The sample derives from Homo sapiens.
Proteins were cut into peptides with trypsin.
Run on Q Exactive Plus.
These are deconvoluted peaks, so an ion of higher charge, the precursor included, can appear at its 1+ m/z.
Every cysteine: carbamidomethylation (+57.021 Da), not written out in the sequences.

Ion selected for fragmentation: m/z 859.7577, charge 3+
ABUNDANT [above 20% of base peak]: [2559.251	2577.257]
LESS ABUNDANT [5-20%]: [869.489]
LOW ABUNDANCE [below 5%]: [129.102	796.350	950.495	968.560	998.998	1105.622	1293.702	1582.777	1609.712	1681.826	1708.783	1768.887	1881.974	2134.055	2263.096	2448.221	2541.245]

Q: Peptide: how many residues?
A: Peptide length = 23 residues.

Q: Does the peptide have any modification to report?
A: No reportable modification.

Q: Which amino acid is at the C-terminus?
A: Arginine [R].

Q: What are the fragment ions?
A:
mz,ion
869.489,y7
968.560,y8 +V
1105.622,y9 +H
1293.702,y11 +ST
1582.777,y14 +SSD
1768.887,y16 +SV
1881.974,y17 +L
998.998,y18++ +D
2134.055,y19 +H
2263.096,y20 +E
2448.221,y22 +GK
1609.712,b15
1708.783,b16 +V
796.350,b15-H2O++
2577.257,precursor

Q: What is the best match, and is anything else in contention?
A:
1. EGKEHDLSVSSDSTHVTFYGLLR (99%)

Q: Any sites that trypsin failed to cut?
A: 1 left uncut: after K3.